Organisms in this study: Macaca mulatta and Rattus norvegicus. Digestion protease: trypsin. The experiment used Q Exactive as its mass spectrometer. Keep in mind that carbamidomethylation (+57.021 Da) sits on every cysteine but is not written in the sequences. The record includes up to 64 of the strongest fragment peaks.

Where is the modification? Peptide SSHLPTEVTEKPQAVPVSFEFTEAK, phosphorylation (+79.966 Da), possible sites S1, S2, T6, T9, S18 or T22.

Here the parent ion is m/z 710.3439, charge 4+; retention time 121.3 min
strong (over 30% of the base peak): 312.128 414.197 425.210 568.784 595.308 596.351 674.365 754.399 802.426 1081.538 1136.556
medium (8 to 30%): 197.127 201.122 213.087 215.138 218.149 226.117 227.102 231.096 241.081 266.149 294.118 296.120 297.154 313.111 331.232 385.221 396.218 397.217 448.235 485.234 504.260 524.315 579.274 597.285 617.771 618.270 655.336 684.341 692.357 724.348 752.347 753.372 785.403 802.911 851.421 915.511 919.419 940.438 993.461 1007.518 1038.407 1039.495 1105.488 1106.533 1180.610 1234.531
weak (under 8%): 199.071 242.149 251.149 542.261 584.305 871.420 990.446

Modification at S18 explains y4 at 448.235, y5 at 595.308 and y6 at 724.348; modification at T22 does not. Putting the modification on S18 matches y10(2+) at 617.771, b14(2+) at 753.372 and b15(2+) at 802.911; putting it on T9 does not. The site that agrees with y10(2+) at 617.771, b7 at 752.347 and b14(2+) at 753.372 is S18 and not T6. S18 bears the modification, and the peptide is SSHLPTEVTEKPQAVPVS(ph)FEFTEAK.

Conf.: 0.99
Marked peaks: 197.13 [int. VP], 201.12 [y2-17], 213.09 [int. TE-18], 218.15 [y2], 226.12 [int. PQ], 231.10 [int. TE], 251.15 [int. HL], 294.12 [b3-18], 297.15 [int. PQA], 312.13 [b3], 396.22 [int. PQAV], 397.22 [a4], 425.21 [b4], 448.24 [y4], 504.26 [b5-18], 568.78 [y10-98(2+)], 595.31 [y5], 617.77 [y10(2+)], 618.27 [y10(2+) iso1], 724.35 [y6], 752.35 [b7], 753.37 [b14(2+)], 802.91 [b15(2+)], 851.42 [b8], 871.42 [y7], 940.44 [y8-98], 1038.41 [y8], 1039.50 [y9-98], 1136.56 [y10-98], 1234.53 [y10]